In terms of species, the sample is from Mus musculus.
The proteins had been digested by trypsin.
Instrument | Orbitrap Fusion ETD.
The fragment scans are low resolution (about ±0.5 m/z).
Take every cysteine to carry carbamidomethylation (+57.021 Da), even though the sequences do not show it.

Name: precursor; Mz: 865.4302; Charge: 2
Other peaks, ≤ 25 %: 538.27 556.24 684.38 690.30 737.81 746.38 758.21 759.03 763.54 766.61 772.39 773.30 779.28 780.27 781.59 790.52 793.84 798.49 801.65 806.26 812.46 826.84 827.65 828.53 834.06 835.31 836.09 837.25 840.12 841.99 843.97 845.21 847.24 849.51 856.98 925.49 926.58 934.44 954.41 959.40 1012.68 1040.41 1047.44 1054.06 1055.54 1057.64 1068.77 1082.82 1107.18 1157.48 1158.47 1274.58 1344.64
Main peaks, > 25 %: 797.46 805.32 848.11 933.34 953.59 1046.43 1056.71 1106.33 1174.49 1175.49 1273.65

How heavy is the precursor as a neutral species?
Taking the proton mass 1.00728 off the m/z and then multiplying by 2 gives 1728.846 Da.

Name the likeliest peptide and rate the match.
GSQLAVQLQDWDGNAK 0.99

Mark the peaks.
{"690.30": "y6", "805.32": "y7", "933.34": "y8", "1046.43": "y9", "1174.49": "y10", "1273.65": "y11", "1344.64": "y12", "556.24": "b6", "684.38": "b7", "797.46": "b8", "925.49": "b9", "1157.48": "y10-NH3", "538.27": "b6-H2O", "798.49": "b8 13C", "926.58": "b9 13C", "934.44": "y8 13C", "1047.44": "y9 13C", "1158.47": "y10-NH3 13C", "1175.49": "y10 13C", "1274.58": "y11 13C"}

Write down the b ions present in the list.
b6, b7, b8 and b9.